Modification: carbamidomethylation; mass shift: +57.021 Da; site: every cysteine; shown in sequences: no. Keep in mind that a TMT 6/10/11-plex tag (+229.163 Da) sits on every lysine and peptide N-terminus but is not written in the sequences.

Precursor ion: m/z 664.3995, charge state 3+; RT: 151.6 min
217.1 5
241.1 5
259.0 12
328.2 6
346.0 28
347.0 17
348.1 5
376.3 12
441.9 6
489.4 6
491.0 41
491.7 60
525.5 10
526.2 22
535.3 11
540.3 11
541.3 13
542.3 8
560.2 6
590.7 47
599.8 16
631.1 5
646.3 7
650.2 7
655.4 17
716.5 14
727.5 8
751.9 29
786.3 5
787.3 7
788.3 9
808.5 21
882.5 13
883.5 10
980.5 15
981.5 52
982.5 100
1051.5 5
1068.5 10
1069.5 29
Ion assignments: y1+ at 376.3, y2+ at 489.4, y3+ at 560.2, b3+ at 541.3, b11++ at 716.5, b12++ at 751.9, b13++ at 808.5, b7-H2O+ at 981.5
Top hit: VLVEITDVDFAALK - very likely, 90%
Modified residues: only the fixed ones
Chemical formula: C87[13C]8H157N17[15N]2O26
Theoretical neutral mass: 1990.1756 Da
Precursor error: +0.5 ppm
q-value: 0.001
Protein match: SHC SH2 domain-binding protein 1 (SHCBP1, Q8NEM2)
Position in protein: 126-139
Stretches of unproven order: V1-V3, E4-A11

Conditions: Sample origin: Homo sapiens. Experimental condition: fraction: 18. enzyme=trypsin. Fragmentation was carried out by CID, with Orbitrap Fusion Lumos as the instrument. MS2 resolution: low (0.5 m/z tolerance).